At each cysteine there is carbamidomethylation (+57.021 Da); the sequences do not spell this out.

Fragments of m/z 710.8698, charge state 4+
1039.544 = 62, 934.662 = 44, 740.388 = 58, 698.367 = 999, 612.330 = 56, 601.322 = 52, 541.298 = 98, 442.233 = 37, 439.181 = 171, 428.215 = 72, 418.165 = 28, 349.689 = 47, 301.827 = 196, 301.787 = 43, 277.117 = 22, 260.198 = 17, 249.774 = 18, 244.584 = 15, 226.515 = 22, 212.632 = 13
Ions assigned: {"260.198": "y2 +LK", "601.322": "y5 +PED", "698.367": "y6 +P", "349.689": "y6++", "428.215": "b5", "541.298": "b6 +I", "612.330": "b7 +A", "740.388": "b8 +Q", "1039.544": "b11 +IDA", "277.117": "FE internal", "439.181": "PPED internal"}
Peptide: AVADAIAQIDALFEISSAGDAIPPEDLK, probability 90%
Mods: none
Molecular formula: C126H202N30O44
Mass error: +0.3 ppm
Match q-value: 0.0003
Source protein: Kinesin-like protein (SMACR_04781, A0A8S9A8R2)
Protein's organism: Sordaria macrospora
Neutral mass: 2839.450 Da
Order not shown by the fragments: A1-A5, I9-A11, L12-I22, P24-D26, L27-K28

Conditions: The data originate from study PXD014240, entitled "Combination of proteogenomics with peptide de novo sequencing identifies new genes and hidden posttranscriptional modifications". In terms of species, the sample is from Sordaria macrospora. Sample conditions: strain: R19027 (wild type); genotype: wild type; genome: PRJNA391581; material: mycelium; time: 7 days; medium: BMM liquid medium; method: trypsin digestion, pH 8. The digestion used trypsin.